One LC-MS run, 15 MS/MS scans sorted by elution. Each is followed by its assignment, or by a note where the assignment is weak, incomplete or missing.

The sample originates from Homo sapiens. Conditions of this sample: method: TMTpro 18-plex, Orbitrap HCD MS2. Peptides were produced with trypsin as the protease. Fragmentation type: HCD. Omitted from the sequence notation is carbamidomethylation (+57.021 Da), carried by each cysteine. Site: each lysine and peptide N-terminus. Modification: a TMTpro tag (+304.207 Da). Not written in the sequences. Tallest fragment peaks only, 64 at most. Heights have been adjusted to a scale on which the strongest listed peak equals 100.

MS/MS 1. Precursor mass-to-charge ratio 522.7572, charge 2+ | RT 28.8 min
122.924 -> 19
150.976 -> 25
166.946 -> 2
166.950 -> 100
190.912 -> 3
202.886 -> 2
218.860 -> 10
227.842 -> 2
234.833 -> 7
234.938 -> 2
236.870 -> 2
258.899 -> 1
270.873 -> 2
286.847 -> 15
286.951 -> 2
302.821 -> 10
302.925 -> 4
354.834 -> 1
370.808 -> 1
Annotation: none made
Best match: unassigned

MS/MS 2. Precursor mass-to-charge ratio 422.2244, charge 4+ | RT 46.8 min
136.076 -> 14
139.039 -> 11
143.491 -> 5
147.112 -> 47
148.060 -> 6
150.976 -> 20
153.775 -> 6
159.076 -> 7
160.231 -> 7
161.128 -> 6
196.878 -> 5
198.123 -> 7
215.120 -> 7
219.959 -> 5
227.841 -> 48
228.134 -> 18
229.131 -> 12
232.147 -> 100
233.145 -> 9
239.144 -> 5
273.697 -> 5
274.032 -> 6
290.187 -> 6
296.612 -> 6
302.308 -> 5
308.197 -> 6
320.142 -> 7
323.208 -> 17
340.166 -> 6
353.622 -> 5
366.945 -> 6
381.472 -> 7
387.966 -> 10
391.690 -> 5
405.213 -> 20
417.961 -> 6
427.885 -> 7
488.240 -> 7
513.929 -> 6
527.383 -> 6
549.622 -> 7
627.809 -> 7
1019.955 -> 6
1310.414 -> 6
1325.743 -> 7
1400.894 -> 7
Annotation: none made
Best match: unidentified

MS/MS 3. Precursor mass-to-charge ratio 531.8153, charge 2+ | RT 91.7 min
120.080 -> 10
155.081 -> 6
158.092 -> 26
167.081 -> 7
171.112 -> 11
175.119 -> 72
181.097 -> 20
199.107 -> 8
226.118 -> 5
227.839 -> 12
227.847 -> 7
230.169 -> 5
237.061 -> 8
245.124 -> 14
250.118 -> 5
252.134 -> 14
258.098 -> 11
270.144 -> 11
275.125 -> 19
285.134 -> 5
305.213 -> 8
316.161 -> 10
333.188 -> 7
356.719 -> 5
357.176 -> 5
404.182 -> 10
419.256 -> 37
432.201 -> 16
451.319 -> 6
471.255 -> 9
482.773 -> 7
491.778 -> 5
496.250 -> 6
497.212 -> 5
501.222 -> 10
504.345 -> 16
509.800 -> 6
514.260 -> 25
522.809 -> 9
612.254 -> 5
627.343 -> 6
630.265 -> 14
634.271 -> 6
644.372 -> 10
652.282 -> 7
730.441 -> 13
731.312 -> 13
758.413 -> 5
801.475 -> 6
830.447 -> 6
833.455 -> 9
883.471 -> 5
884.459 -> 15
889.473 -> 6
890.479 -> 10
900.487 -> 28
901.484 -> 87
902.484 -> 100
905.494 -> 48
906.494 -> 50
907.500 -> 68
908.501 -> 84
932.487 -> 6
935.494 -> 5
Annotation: none made
Best match: not identified

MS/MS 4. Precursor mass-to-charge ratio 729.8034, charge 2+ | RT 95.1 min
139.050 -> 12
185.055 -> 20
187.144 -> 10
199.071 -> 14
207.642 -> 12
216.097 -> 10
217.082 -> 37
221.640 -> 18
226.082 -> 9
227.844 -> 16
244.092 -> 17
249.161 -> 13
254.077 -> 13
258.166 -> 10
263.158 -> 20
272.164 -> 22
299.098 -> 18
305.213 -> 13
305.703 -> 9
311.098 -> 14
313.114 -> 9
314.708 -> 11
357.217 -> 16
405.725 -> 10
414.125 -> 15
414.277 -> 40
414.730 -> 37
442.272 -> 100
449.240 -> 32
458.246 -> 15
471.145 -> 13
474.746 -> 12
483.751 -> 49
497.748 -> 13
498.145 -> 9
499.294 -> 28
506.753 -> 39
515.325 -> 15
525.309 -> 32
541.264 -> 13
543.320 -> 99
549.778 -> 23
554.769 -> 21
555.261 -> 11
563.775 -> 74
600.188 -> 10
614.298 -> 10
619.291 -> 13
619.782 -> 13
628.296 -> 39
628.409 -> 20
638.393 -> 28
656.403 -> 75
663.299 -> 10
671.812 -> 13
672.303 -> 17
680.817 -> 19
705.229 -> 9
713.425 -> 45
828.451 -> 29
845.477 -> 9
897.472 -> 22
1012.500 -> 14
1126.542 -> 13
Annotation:
m/z 442.272: b1
m/z 543.320: b2
m/z 656.403: b3
m/z 713.425: b4
m/z 828.451: b5
m/z 414.730: b5(2+)
m/z 217.082: y2-18
m/z 705.229: y7-98
m/z 525.309: b2-18
m/z 638.393: b3-18
m/z 405.725: b5-18(2+)
m/z 897.472: b6-98
m/z 449.240: b6-98(2+)
m/z 1012.500: b7-98
m/z 506.753: b7-98(2+)
m/z 1126.542: b8-98
m/z 563.775: b8-98(2+)
m/z 628.296: b9-98(2+)
m/z 414.277: a1
m/z 515.325: a2
m/z 628.409: a3
m/z 680.817: precursor-98(2+)
m/z 216.097: internal NE-28
m/z 226.082: internal NE-18
m/z 244.092: internal NE
m/z 305.213: intact tag
Best match: HTLGDS(+79.97)DNES
Chance of being right: 90%
Backbone bonds with an ion: 5 of 9

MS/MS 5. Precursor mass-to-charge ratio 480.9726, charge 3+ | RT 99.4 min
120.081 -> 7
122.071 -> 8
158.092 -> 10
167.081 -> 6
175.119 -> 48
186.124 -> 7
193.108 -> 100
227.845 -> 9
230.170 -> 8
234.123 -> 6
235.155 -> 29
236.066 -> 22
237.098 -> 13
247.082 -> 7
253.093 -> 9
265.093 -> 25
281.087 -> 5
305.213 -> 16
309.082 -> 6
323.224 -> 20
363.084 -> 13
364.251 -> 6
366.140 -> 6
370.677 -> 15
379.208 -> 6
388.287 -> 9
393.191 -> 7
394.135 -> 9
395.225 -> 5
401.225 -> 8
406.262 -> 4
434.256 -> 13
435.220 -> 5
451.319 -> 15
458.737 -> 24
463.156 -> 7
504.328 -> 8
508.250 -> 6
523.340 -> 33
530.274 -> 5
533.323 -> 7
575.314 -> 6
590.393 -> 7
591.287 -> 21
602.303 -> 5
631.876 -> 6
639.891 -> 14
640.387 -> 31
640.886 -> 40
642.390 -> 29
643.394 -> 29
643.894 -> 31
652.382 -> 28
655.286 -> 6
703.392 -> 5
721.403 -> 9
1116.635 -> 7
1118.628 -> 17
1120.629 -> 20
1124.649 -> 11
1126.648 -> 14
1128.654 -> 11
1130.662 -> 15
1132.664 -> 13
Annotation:
m/z 175.119: y1
m/z 504.328: y6(2+)
m/z 434.256: b1
m/z 533.323: b2
m/z 721.403: b4
m/z 158.092: y1-17
m/z 590.393: y2-17
m/z 703.392: b4-18
m/z 406.262: a1
m/z 305.213: intact tag
Best match: EVSTLKR
Chance of being right: 50%

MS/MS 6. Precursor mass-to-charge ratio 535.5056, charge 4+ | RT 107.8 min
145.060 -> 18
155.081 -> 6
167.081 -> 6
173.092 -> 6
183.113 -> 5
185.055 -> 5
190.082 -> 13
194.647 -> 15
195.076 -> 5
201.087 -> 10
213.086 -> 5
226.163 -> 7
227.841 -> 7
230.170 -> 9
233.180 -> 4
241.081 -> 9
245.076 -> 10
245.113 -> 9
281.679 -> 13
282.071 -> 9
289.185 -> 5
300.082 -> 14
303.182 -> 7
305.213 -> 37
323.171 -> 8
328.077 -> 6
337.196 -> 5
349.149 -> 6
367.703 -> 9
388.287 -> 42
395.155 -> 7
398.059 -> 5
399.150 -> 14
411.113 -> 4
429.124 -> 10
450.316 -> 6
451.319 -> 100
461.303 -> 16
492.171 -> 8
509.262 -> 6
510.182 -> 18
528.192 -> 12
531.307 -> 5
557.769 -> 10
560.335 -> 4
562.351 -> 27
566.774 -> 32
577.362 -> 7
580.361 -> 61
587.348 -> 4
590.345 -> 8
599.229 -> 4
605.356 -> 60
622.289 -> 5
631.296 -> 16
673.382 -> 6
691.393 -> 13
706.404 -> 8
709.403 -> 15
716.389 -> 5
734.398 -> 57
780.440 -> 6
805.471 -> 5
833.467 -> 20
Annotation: none made
Best match: unassigned

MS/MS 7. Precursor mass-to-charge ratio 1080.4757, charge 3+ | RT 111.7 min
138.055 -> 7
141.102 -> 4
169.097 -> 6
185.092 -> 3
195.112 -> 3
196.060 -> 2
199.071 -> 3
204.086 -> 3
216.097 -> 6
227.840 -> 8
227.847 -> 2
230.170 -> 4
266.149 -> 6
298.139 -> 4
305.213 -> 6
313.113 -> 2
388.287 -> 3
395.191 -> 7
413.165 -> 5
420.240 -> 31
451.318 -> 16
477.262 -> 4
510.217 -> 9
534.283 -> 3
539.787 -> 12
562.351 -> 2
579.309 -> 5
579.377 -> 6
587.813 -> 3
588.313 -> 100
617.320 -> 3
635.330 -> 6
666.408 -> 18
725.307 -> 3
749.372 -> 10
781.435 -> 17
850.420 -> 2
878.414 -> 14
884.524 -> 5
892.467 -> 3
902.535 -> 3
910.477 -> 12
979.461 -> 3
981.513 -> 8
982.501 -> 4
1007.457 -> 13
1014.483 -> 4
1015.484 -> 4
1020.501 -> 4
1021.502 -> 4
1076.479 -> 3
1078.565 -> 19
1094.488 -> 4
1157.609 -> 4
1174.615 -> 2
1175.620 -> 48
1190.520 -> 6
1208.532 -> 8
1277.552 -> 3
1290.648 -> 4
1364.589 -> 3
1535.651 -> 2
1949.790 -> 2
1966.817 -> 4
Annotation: none made
Best match: unidentified

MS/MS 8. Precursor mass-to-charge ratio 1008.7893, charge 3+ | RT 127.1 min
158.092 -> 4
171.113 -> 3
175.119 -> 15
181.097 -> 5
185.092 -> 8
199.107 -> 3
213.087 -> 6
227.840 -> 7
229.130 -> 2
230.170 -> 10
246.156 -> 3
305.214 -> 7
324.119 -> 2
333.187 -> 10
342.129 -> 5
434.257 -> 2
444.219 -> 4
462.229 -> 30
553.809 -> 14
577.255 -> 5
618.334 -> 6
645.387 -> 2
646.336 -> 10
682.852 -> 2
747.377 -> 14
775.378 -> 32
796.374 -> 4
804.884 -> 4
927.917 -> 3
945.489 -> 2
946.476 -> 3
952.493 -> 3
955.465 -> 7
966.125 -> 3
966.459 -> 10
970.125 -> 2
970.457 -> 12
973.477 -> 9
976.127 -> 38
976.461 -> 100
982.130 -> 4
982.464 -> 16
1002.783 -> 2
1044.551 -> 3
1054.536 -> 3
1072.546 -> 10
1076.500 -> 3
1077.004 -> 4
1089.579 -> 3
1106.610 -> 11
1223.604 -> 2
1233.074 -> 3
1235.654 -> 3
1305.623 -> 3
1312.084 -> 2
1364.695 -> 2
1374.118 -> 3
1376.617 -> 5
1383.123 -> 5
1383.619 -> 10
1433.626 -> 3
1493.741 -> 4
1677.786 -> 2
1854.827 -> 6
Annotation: none made
Best match: unassigned

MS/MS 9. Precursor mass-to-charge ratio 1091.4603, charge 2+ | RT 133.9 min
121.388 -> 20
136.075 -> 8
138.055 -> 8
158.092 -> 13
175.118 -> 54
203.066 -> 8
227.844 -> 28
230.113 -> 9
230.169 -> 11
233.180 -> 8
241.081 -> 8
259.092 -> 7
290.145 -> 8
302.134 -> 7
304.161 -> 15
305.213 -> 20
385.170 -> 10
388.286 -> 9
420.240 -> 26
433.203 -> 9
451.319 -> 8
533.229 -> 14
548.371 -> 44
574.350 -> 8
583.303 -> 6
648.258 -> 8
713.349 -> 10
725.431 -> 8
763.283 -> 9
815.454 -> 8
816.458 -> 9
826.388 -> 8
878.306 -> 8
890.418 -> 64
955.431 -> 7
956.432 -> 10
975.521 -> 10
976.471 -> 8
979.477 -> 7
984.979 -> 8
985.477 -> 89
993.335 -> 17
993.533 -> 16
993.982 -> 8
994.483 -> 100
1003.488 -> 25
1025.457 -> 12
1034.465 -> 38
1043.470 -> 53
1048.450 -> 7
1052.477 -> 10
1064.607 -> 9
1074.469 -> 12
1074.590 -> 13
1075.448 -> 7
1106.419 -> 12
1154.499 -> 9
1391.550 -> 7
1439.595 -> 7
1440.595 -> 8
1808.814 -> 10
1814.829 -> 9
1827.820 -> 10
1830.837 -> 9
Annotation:
m/z 451.319: y1
m/z 548.371: y2
m/z 420.240: b1
m/z 583.303: b2
m/z 826.388: b4
m/z 955.431: b5
m/z 136.075: immonium Y
m/z 305.213: intact tag
Best match: DYENES(+79.97)ES(+79.97)SEPK
Chance of being right: 35%
Not ruled out: DYENES(+79.97)ESS(+79.97)EPK (prob. 25%); DYENESES(+79.97)S(+79.97)EPK (prob. 15%)

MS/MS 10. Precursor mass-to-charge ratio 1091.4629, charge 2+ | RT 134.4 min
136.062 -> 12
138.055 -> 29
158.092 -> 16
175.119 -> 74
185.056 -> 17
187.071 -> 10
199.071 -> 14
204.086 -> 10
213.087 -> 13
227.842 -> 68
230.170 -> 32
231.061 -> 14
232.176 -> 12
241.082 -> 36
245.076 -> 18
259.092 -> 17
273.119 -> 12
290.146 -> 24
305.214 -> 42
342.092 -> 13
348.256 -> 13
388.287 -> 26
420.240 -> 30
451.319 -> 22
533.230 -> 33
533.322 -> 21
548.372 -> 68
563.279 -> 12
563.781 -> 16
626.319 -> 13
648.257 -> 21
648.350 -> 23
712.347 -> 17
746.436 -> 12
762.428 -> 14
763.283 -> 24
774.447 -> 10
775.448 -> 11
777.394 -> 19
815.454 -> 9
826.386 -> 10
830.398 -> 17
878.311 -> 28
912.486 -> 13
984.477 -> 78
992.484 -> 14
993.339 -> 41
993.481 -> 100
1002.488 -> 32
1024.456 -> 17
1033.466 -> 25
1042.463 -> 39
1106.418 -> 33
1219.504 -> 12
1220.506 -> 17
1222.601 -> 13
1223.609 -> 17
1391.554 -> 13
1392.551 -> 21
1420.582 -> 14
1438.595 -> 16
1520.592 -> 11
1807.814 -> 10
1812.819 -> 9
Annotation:
m/z 451.319: y1
m/z 548.372: y2
m/z 420.240: b1
m/z 712.347: b3
m/z 826.386: b4
m/z 1042.463: b6
m/z 746.436: y4-98
m/z 1024.456: b6-18
m/z 305.214: intact tag
Best match: DYENESES(+79.97)S(+79.97)EPK
Chance of being right: 65%
Not ruled out: DYENES(+79.97)ESS(+79.97)EPK (prob. 10%)

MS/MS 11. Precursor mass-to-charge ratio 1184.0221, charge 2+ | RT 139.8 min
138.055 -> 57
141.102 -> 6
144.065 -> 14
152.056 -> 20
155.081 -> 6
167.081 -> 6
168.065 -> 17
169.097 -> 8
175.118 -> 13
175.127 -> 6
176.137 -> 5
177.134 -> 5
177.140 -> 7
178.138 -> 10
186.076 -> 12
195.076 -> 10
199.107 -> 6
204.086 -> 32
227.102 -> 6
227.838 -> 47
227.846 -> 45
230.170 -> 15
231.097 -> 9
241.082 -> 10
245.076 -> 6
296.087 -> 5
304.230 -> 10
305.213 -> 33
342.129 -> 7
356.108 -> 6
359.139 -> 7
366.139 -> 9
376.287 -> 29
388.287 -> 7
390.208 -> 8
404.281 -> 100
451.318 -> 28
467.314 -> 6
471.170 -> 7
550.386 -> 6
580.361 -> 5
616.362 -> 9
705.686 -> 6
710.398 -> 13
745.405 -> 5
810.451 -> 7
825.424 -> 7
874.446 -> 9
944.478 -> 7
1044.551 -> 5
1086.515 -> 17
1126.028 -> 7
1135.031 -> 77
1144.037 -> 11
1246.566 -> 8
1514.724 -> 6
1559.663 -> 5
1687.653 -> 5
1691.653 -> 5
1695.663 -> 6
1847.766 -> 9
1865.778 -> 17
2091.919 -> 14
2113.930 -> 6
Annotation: none made
Best match: unidentified

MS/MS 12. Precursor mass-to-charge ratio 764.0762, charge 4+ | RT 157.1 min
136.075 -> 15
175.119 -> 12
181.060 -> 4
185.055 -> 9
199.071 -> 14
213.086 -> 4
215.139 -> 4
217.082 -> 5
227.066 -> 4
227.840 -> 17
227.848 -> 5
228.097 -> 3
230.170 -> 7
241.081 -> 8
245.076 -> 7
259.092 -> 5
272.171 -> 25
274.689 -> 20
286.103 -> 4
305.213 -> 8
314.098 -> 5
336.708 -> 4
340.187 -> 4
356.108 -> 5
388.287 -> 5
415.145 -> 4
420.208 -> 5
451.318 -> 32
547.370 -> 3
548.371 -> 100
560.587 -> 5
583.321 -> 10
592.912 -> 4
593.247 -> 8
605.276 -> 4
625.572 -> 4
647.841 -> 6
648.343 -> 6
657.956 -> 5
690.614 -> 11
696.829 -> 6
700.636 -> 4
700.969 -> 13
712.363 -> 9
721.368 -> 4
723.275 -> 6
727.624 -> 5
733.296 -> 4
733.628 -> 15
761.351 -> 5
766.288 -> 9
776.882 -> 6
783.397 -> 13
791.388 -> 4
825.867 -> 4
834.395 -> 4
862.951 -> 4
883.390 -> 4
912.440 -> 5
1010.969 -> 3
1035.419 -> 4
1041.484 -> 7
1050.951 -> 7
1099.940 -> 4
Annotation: none made
Best match: unknown

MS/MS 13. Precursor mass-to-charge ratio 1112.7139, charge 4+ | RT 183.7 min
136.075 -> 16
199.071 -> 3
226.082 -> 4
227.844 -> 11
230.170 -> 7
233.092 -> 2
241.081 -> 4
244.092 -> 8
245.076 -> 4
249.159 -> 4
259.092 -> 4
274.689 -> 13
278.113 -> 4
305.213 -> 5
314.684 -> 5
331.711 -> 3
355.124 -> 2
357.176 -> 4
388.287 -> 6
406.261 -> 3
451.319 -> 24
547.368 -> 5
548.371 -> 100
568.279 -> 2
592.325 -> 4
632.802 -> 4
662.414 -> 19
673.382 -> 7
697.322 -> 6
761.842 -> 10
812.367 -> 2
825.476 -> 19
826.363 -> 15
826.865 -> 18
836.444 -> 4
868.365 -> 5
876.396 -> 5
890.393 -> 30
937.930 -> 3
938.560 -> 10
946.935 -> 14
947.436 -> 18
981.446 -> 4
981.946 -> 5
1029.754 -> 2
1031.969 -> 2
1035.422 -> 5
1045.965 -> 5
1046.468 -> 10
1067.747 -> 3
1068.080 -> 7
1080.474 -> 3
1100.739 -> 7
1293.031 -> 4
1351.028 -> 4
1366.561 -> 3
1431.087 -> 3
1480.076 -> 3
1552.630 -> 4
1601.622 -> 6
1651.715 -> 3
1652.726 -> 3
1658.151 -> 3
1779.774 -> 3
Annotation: none made
Best match: unidentified

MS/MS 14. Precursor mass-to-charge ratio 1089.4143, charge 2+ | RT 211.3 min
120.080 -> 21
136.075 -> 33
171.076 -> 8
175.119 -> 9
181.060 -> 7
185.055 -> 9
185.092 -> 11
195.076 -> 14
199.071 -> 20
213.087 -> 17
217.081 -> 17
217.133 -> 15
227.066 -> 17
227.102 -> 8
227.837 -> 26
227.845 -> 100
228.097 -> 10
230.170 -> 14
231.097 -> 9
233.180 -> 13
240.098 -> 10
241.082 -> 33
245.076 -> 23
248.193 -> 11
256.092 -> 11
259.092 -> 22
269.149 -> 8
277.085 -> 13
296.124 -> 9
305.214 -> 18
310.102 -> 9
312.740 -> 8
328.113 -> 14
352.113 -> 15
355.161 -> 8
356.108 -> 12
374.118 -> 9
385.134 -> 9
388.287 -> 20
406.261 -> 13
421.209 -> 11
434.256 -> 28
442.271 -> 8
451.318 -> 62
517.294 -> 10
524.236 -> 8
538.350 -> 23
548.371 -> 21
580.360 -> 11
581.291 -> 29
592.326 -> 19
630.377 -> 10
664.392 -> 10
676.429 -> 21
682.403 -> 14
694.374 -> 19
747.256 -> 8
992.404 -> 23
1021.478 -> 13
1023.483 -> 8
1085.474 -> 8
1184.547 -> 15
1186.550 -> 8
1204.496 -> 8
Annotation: none made
Best match: no peptide assigned

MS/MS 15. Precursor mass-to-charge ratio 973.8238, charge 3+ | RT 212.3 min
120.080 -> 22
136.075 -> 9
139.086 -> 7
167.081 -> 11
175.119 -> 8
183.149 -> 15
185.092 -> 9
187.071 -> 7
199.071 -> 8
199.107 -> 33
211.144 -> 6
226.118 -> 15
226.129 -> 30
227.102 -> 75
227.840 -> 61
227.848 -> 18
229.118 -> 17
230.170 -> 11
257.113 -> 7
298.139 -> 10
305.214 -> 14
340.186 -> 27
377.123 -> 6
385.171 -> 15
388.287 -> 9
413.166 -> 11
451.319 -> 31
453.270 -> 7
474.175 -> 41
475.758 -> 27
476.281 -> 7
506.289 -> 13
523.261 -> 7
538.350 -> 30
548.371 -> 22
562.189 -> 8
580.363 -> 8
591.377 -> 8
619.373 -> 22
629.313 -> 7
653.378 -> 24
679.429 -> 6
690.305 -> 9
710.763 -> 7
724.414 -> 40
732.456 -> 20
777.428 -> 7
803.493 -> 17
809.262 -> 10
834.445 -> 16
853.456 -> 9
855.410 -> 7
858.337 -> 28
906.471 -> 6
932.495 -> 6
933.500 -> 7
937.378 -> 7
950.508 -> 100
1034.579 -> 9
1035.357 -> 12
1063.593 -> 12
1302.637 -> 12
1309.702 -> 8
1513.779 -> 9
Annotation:
m/z 175.119: y1
m/z 523.261: y5
m/z 834.445: y8
m/z 506.289: b2
m/z 619.373: b3
m/z 732.456: b4
m/z 803.493: b5
m/z 1034.579: b8
m/z 1309.702: b11
m/z 1302.637: y13-98
m/z 591.377: a3
m/z 120.080: immonium F
m/z 305.214: intact tag
Best match: NSILASSGFGAPLPSS(+79.97)SQPLTFGSGR
Chance of being right: 35%
Not ruled out: NSILASSGFGAPLPSSS(+79.97)QPLTFGSGR (prob. 30%); NSILASSGFGAPLPS(+79.97)SSQPLTFGSGR (prob. 25%)